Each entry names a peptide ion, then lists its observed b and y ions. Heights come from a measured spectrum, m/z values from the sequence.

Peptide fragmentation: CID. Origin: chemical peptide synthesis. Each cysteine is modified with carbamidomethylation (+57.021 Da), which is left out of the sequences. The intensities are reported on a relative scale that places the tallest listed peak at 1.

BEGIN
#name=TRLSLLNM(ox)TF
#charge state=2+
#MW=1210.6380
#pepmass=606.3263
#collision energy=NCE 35
258.156	0.091 [b2]
267.134	0.200 [y2]
371.240	0.073 [b3]
414.169	0.109 [y3]
458.272	0.345 [b4]
473.263	0.127 [b8²⁺]
523.787	0.800 [b9²⁺]
528.212	0.509 [y4]
571.356	0.400 [b5]
641.296	0.200 [y5]
684.440	1.000 [b6]
754.380	0.127 [y6]
798.483	0.291 [b7]
841.412	0.055 [y7]
945.519	0.400 [b8]
954.496	0.146 [y8]
1046.566	0.109 [b9]
END

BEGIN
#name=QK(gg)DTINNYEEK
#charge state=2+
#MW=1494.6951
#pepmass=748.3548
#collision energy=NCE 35
276.155	0.160 [y2]
371.204	0.030 [b2]
405.198	0.140 [y3]
407.706	0.010 [b6²⁺]
464.728	0.010 [b7²⁺]
486.231	0.030 [b3]
568.261	0.210 [y4]
587.278	0.020 [b4]
610.781	0.020 [b9²⁺]
675.302	0.030 [b10²⁺]
682.304	0.610 [y5]
684.326	0.210 [y10²⁺]
700.362	0.050 [b5]
796.347	1.000 [y6]
814.405	0.050 [b6]
909.431	0.220 [y7]
928.448	0.010 [b7]
1010.479	0.340 [y8]
1091.512	0.030 [b8]
1125.506	0.450 [y9]
1220.554	0.060 [b9]
1349.597	0.050 [b10]
END

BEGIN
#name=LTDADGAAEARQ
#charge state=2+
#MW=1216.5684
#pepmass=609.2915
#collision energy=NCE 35
215.139	0.100 [b2]
303.178	0.210 [y2]
330.166	0.110 [b3]
374.215	0.480 [y3]
401.203	0.130 [b4]
409.194	0.030 [y8²⁺]
444.712	0.020 [y9²⁺]
502.226	0.060 [y10²⁺]
503.257	0.620 [y4]
516.230	0.470 [b5]
536.257	0.220 [b11²⁺]
552.749	0.110 [y11²⁺]
573.251	0.100 [b6]
574.294	1.000 [y5]
644.289	0.440 [b7]
645.331	0.330 [y6]
702.353	0.810 [y7]
715.326	0.210 [b8]
817.380	0.570 [y8]
844.368	0.310 [b9]
888.417	0.180 [y9]
915.405	0.160 [b10]
1003.444	0.450 [y10]
1071.506	0.500 [b11]
1104.492	0.030 [y11]
END

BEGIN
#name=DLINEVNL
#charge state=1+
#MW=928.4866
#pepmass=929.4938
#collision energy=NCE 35
342.202	0.020 [b3]
456.245	0.060 [b4]
474.256	0.020 [y4]
585.288	0.290 [b5]
588.299	0.140 [y5]
684.356	1.000 [b6]
701.383	0.060 [y6]
798.399	0.500 [b7]
814.467	0.010 [y7]
END